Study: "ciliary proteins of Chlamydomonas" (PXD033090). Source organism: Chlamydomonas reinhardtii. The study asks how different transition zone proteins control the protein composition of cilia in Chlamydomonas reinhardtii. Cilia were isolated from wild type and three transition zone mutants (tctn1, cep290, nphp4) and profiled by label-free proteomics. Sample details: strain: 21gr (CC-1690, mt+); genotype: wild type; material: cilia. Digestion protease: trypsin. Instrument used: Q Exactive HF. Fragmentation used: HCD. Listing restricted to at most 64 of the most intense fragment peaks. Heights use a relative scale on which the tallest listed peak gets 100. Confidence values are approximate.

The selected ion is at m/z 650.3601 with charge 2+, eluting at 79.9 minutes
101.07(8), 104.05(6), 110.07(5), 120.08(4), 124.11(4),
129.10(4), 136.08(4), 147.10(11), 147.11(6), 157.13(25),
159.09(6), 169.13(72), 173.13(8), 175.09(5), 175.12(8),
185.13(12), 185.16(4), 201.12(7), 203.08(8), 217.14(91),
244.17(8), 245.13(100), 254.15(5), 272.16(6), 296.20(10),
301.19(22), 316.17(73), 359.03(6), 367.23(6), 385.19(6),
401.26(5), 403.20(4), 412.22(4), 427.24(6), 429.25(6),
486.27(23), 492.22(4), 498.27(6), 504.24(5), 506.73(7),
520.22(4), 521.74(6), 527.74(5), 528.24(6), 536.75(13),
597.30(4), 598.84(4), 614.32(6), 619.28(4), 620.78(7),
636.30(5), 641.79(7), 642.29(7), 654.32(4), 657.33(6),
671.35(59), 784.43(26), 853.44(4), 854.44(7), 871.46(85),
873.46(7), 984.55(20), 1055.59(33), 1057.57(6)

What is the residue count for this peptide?
The peptide is 13 residues long.

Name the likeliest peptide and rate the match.
LMAISLGQGQGPK
Confidence: very strong
Not ruled out: none

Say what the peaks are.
{"101.07": "imm Q", "104.05": "imm M", "129.10": "y1-H2O", "147.11": "y1", "157.13": "int. AI-CO", "173.13": "int. IS-CO", "175.09": "int. MA-CO", "185.13": "int. AI", "201.12": "int. IS", "203.08": "int. MA", "217.14": "a2", "244.17": "y2", "245.13": "b2", "254.15": "int. AIS-H2O", "272.16": "int. AIS", "301.19": "y3", "316.17": "b3", "403.20": "int. MAIS", "412.22": "y4-NH3", "486.27": "y5", "498.27": "b5-H2O", "597.30": "y6-NH3", "614.32": "y6", "654.32": "y7-NH3", "671.35": "y7", "784.43": "y8", "854.44": "b9-NH3", "871.46": "b9", "984.55": "y10", "1055.59": "y11"}

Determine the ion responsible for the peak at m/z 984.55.
What appears at m/z 984.55 is y10, namely the last 10 residues (ISLGQGQGPK), charge 1+.

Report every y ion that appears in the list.
y1, y2, y3, y5, y6, y7, y8, y10 and y11.

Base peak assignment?
mz=245.13; ion=b2; description=the first 2 residues (LM), charge 1+